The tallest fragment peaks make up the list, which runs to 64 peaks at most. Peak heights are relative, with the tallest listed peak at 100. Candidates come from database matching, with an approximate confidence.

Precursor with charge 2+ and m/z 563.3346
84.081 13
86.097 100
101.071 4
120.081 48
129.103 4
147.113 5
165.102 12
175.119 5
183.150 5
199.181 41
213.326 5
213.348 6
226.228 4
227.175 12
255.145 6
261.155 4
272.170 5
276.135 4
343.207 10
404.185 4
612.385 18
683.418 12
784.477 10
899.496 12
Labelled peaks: 86.10 -> imm. L/I; 175.12 -> y1; 199.18 -> a2; 227.18 -> b2; 255.15 -> y2-NH3; 272.17 -> y2; 343.21 -> y3; 612.39 -> y6; 683.42 -> y7; 784.48 -> y8; 899.50 -> y9
ID: LLDTAGLVAPR [75%] / ILDTAGLVAPR [20%]

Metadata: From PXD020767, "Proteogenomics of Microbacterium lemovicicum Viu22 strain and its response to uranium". The sample originates from Microbacterium sp. LEw-1055. Experimental condition: strain: Viu22. The peptides come from proteins digested with trypsin. Instrument used: Q Exactive HF.